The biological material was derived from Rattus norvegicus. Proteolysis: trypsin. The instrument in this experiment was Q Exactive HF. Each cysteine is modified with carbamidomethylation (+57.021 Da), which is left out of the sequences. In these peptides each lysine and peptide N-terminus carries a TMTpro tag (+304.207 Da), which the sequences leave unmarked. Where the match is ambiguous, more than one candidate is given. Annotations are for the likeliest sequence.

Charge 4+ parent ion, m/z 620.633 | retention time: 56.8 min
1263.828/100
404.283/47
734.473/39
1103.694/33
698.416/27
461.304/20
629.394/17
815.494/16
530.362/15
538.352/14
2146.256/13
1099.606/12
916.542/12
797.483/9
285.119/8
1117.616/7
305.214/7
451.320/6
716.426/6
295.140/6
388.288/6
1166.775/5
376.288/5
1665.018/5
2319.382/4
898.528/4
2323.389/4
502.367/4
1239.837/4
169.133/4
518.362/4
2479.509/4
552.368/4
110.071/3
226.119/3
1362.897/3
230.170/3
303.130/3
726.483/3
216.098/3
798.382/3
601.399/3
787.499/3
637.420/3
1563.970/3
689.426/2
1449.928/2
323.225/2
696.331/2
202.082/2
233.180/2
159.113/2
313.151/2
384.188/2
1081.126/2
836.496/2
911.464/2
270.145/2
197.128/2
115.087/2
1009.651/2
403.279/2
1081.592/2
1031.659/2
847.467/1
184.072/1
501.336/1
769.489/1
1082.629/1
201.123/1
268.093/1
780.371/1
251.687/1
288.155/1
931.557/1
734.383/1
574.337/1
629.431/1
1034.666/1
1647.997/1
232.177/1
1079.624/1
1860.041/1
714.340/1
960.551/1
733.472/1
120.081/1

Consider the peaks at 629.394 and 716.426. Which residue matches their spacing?
It works out to 87.032, which fits serine (S) (residue mass 87.032).

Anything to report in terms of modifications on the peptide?
No, nothing to report.

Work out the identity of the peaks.
y1 +K (451.320); y2 +S (538.352); y3 +V (637.420); y4 +P (734.473); y5 +K (1166.775); y6 +P (1263.828); y7 +V (1362.897); y8 +S (1449.928); y9 +N (1563.970); y10 +T (1665.018); b1 +V (404.283); b2 +P (501.336); b3 +Q (629.394); b4 +S (716.426); b5 +V (815.494); b6 +T (916.542); b8 +NS (1117.616); y10-NH3 (1647.997); b4-H2O (698.416); b5-H2O (797.483); b6-H2O (898.528); b8-H2O (1099.606); a1 (376.288); a3 (601.399); a5 (787.499); precursor (2479.509); VP-CO internal (169.133); NS-H2O internal (184.072); VP internal (197.128); VT internal (201.123); NS internal (202.082); QS internal (216.098); PQ internal (226.119); SVT-H2O internal (270.145); TNS-H2O internal (285.119); SVT internal (288.155); PQS-H2O internal (295.140); TNS internal (303.130); PQS internal (313.151); PK-CO internal (502.367); PK internal (530.362); VPK internal (629.431); VPKP internal (726.483); whole tag (305.214)

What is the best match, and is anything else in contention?
VPQSVTNSVPKPVSK 99%

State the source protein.
Rho GTPase activating protein 32 (Arhgap32, A0ABK0LN08), residues 348 to 362.

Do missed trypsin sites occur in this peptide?
Zero.

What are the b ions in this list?
b1, b2, b3, b4, b5, b6 and b8.